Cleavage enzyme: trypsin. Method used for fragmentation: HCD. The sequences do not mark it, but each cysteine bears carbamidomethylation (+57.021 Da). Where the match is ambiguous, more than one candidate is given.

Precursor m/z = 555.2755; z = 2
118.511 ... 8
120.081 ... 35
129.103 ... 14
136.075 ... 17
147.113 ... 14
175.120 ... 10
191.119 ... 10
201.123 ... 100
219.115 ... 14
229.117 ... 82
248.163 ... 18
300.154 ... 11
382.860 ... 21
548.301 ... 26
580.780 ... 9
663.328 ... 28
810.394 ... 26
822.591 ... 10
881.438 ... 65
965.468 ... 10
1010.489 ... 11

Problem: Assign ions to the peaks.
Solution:
120.081,immonium F
129.103,y1-18
147.113,y1
201.123,a2
229.117,b2
248.163,y2
300.154,b3
548.301,y5
663.328,y6
810.394,y7
881.438,y8
1010.489,y9

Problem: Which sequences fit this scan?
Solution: VEAFDSNVTK
Reliability: very strong, 99%

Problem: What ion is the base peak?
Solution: That peak, m/z 201.123, is a2: the first 2 residues (VE), charge 1+, minus CO.